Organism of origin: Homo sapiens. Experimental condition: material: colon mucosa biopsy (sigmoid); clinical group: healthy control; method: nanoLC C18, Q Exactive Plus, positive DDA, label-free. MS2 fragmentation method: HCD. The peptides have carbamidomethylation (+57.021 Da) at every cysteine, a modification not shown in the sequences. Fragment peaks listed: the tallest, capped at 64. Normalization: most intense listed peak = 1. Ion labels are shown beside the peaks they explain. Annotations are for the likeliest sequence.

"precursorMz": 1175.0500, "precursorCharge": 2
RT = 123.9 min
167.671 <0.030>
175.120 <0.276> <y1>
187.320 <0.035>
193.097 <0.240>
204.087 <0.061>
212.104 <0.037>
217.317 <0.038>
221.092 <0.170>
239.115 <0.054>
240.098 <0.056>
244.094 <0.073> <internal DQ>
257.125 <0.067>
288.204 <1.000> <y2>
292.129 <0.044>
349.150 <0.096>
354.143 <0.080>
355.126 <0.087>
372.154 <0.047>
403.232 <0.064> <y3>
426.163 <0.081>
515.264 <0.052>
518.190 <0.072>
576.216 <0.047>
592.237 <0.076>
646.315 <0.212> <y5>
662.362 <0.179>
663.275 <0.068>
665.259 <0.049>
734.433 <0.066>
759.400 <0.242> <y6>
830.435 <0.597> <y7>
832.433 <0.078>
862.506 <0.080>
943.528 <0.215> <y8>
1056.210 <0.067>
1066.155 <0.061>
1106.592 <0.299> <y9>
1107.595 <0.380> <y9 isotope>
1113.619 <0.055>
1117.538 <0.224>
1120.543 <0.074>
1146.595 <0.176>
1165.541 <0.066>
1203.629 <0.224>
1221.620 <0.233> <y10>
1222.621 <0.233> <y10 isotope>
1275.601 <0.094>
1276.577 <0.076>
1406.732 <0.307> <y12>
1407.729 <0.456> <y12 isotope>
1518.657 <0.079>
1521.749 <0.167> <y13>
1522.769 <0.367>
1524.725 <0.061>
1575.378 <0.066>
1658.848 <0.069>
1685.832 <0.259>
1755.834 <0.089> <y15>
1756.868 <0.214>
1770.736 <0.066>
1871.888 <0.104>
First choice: [+43.0058]-GHDQLAYDGKDYIALNEDLR 90%
Share of listed intensity explained: 52%
Bonds covered: 12 of 19
Order not fixed by the main ion series: G1-L5, A6-Y7, G9-K10, N16-E17